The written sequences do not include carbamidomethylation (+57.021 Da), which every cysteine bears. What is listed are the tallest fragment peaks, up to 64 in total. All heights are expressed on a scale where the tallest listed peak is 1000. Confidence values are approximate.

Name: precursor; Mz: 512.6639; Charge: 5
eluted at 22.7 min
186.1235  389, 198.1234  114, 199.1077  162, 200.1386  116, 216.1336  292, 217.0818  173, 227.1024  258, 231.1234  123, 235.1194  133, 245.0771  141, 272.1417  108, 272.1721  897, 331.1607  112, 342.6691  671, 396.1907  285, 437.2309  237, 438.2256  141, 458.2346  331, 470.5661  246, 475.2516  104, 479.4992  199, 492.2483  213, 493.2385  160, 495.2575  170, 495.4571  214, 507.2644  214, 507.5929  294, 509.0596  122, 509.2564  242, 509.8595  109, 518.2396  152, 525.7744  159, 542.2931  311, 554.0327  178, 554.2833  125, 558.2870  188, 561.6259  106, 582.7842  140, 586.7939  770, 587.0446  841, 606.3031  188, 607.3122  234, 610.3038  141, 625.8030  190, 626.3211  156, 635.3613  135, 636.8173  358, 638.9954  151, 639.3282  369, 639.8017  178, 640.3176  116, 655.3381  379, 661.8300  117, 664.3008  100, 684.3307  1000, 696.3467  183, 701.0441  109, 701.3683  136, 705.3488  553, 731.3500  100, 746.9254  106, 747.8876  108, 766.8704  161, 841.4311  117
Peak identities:
- y2, 272.1721
- y4, 458.2346
- y6, 684.3307
- y6 2+, 342.6691
- y10 2+, 542.2931
- y12 2+, 655.3381
- y12 3+, 437.2309
- y14 2+, 747.8876
- y18 3+, 638.9954
- y23 5+, 495.2575
- b2, 216.1336
- b3, 331.1607
- b12 2+, 625.8030
- b2-H2O, 198.1234
- b2-NH3, 199.1077
- precursor-H2O 5+, 509.0596
- precursor-NH3 5+, 509.2564
- internal PHGEGK, 606.3031
- y23 5+ isotope, 495.4571
Possible peptides:
- SKDEGKPHGEGKPESLAKPEGEPR, 90%
Chemical formula: C108H175N33O39
Mass error: +4.1 ppm
Bond coverage: 10 of 23
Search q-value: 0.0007
Source protein: Transcription elongation factor A protein-like 5 (LOC113930798, A0A6J2EEJ1)
Location: 78-101
Neutral mass: 2558.283 Da

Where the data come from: The sample material stems from Zalophus californianus. Proteomics of cerebrospinal fluid from stranded California sea lions to find candidate biomarkers of domoic acid toxicosis. Animals were grouped as acute toxicosis (n=8), chronic toxicosis (n=19) or no toxicosis (n=13), with 40 post-mortem CSF samples analysed label-free. Sample conditions: material: cerebrospinal fluid; setting: stranded animals in rehabilitation, collected post-mortem. Digestion was done with trypsin. The experiment used Orbitrap Fusion Lumos as its mass spectrometer.